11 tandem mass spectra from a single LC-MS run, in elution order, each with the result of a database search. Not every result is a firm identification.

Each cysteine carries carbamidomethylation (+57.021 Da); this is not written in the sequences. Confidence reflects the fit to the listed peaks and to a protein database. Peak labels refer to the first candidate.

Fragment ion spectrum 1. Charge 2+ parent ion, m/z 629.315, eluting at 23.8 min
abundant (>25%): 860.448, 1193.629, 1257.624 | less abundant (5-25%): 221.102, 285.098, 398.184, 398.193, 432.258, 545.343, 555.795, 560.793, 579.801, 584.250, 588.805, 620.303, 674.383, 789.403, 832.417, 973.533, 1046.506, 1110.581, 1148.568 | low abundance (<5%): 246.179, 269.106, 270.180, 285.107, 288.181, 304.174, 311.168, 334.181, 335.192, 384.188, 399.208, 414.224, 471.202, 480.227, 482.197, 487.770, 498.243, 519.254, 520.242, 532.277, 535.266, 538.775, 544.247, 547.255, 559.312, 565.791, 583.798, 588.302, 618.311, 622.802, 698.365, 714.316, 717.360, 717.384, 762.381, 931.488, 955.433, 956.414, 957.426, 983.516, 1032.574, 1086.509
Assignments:
ion	m/z
y3	432.26
y4	545.34
y5	674.38
y6	789.40
y7	860.45
y8	973.53
y9	1110.58
y9++	555.80
b2	285.10
b3	398.18
b5	584.25
b8	955.43
b2-CH4SO	221.10
b7-CH4SO	762.38
precursor-H2O++	620.30
precursor	1257.62
Candidate sequences:
  M(ox)HLADELEKR | 99%

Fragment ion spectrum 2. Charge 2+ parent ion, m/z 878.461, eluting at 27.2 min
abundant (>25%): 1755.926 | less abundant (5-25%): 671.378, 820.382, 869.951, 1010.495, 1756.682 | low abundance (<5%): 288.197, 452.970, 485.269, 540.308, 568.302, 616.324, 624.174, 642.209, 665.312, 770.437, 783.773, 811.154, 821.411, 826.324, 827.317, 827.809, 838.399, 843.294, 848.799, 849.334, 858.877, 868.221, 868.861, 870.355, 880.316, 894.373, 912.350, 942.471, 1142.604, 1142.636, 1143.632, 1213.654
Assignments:
ion	m/z
y9	1142.60
y10	1213.65
y11++	671.38
precursor-NH3++	869.95
precursor	1755.93
Candidate sequences:
  EVADKAPPKPSFWQR | 60%
  none of these | 40%

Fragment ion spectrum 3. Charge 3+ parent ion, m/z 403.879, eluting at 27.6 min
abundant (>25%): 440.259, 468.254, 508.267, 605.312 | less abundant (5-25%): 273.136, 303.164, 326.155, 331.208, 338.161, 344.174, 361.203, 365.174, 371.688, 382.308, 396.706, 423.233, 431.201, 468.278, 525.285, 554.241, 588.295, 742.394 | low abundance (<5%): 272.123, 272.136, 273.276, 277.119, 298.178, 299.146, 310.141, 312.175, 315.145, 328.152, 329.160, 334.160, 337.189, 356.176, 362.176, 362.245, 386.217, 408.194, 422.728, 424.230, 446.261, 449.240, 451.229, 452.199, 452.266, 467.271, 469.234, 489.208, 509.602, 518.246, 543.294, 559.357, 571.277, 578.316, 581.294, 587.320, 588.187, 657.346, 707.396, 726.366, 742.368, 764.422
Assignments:
ion	m/z
y2	361.20
y3	508.27
y5	742.37
y5++	371.69
b2	272.14
b4	468.25
b5	605.31
b5++	303.16
y2-NH3	344.17
b4-NH3	451.23
b5-NH3	588.30
a4	440.26
Candidate sequences:
  RDPVHPFWR | 99%

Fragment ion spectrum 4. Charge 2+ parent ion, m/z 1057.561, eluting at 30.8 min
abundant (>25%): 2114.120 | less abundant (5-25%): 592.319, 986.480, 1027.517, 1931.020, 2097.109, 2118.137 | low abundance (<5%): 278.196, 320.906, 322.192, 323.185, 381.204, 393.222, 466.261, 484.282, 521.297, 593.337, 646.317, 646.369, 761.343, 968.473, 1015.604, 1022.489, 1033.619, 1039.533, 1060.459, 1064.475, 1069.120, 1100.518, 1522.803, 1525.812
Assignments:
ion	m/z
y4	484.28
y10	1100.52
y14	1522.80
b3	322.19
b4	393.22
b7	592.32
y9-NH3	968.47
precursor	2114.12
Candidate sequences:
  LAHAAGAPVLLDGCQGVVHTK | 90%

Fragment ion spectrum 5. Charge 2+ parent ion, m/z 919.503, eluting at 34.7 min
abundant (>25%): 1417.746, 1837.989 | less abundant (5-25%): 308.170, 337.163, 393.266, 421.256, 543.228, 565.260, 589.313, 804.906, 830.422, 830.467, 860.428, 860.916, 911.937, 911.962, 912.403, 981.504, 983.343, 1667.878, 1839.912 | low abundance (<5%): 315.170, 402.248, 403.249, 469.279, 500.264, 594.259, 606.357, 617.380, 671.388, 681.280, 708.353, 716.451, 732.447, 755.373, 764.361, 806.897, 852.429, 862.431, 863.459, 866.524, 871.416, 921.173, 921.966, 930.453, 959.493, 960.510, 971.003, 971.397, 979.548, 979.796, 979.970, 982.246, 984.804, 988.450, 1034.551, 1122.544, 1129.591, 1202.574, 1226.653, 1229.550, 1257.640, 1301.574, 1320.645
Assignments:
ion	m/z
y3	402.25
y8	860.43
y9	959.49
y10	1122.54
y13	1417.75
y15	1667.88
b3	308.17
b4	421.26
b6	617.38
b7	716.45
b4-H2O	403.25
precursor	1837.99
Candidate sequences:
  LGHIPVVYVTGNADQVR | 99%

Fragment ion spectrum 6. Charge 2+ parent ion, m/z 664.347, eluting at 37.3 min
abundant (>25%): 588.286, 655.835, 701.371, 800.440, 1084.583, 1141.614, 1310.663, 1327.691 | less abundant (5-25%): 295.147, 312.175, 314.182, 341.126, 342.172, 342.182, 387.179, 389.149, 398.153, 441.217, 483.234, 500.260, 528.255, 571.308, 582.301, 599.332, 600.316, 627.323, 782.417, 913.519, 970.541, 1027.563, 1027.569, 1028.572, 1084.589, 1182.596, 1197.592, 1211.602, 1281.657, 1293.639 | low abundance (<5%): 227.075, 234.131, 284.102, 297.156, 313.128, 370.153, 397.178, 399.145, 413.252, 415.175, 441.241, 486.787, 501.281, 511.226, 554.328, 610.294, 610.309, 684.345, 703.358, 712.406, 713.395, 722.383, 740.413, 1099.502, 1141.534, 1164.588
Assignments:
ion	m/z
y2	312.18
y3	441.22
y4	588.29
y5	701.37
y6	800.44
y7	913.52
y8	970.54
y9	1027.57
y10	1084.59
y11	1141.61
y11++	571.31
b5	415.18
b6	528.26
b7	627.32
b8	740.41
y2-NH3	295.15
y5-NH3	684.35
y6-H2O	782.42
a5	387.18
a6	500.26
a7	599.33
precursor-NH3++	655.84
precursor	1327.69
y9 iso1	1028.57
Candidate sequences:
  WGGGGIVLFEHR | 99%

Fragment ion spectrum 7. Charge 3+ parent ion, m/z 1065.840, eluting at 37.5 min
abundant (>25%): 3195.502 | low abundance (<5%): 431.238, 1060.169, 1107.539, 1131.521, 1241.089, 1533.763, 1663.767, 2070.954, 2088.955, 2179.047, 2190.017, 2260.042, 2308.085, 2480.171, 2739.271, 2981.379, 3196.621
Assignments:
ion	m/z
y3	431.24
y9	1107.54
y13	1533.76
y18	2179.05
y19	2308.09
y21	2480.17
y23	2739.27
y25	2981.38
b10	1131.52
b18	2088.96
b19	2190.02
b18-H2O	2070.95
precursor-NH3+++	1060.17
precursor	3195.50
Candidate sequences:
  TLQNCVTAENPDRYPESITADEFLQQR | 90%

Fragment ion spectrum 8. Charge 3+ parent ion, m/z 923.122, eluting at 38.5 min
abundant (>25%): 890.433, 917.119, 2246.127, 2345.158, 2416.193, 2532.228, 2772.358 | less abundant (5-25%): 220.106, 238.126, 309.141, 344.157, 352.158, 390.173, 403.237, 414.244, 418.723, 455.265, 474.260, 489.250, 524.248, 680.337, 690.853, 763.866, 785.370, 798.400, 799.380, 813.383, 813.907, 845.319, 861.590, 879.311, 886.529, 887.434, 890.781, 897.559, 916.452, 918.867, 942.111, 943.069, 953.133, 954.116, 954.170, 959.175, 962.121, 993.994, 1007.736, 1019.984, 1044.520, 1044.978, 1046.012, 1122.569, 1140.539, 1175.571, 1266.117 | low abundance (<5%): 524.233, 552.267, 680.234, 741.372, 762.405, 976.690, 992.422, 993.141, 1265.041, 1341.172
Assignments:
ion	m/z
y4	474.26
y13++	763.87
y14++	813.38
y17++	993.99
y18++	1044.52
y20++	1122.57
y21	2345.16
y22	2416.19
y23++	1266.12
b3	352.16
b5	524.25
b7	680.34
y3-NH3	344.16
b10-H2O++	489.25
precursor-H2O+++	917.12
Candidate sequences:
  VHDATGVTTIFVTHDQEEALELADR | 90%

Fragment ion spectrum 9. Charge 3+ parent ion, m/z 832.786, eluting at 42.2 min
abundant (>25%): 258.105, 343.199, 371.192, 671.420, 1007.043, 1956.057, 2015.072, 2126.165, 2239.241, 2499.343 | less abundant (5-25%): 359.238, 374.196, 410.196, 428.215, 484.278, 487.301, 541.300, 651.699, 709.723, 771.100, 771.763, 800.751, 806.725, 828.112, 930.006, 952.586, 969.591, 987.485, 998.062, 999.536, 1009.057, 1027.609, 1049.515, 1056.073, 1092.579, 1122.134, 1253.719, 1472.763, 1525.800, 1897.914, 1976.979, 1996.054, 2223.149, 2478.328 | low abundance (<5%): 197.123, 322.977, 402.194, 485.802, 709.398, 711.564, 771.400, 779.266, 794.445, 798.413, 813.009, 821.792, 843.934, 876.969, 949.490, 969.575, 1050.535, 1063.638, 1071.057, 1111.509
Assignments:
ion	m/z
y3	359.24
y4	487.30
y6	671.42
y9	969.59
y12	1253.72
y17++	930.01
y18	1956.06
y19++	1007.04
y20	2126.17
y21	2239.24
y23+++	794.45
b3	258.11
b4	371.19
b5	484.28
b6	541.30
y19-NH3	1996.05
a4	343.20
Candidate sequences:
  DAALLGPVTHHMNLGQGLAIQALR | 90%

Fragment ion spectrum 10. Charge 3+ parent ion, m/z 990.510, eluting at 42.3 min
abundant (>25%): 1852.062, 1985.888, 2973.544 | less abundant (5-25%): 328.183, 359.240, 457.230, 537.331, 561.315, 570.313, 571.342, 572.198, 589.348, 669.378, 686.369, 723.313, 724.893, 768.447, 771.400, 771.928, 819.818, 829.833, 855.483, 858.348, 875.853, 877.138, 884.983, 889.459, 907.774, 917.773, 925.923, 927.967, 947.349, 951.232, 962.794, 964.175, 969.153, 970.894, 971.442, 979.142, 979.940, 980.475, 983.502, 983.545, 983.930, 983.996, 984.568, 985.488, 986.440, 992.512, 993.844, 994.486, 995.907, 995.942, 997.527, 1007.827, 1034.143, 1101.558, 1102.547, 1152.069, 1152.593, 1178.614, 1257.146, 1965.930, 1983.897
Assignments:
ion	m/z
y3	359.24
y9	983.55
y20++	1101.56
y23++	1257.15
b3	328.18
b4	457.23
b5	570.31
b6	669.38
b7	768.45
b8	855.48
y18-H2O++	980.48
Candidate sequences:
  LDVELVVSHLACADTPEHPLNATQLAR | 90%

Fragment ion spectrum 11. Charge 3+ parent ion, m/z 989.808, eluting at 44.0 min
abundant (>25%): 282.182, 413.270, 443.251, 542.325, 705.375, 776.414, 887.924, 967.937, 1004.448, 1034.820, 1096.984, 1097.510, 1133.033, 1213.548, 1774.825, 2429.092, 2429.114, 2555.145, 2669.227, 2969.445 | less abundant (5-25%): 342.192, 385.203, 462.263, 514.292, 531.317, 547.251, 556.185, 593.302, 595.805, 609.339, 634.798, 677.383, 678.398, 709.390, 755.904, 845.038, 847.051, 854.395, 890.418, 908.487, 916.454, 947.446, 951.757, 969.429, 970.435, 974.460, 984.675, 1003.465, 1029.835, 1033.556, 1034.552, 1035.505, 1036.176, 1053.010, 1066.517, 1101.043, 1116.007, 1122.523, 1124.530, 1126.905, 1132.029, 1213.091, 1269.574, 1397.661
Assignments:
ion	m/z
y4	462.26
y5	609.34
y8	908.49
y15	1774.83
y15++	887.92
y16++	967.94
y17++	1003.47
y18++	1053.01
y20++	1132.03
y21++	1213.55
y22	2555.15
b4	413.27
b5	542.33
b6	705.38
b7	776.41
b10	1033.56
y10-H2O++	595.81
y22-NH3++	1269.57
b3-H2O	282.18
a6	677.38
internal TVIE	443.25
b10 iso1	1034.55
Candidate sequences:
  VTVIEYASVACPHCATWNAEVFPAFK | 90%

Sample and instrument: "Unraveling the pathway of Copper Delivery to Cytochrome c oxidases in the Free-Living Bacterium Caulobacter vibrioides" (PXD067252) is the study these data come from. Sample source (organism): Caulobacter vibrioides NA1000. Conditions of this sample: strain: NA1000; material: whole cells. Digested with trypsin. Instrument used: timsTOF Pro.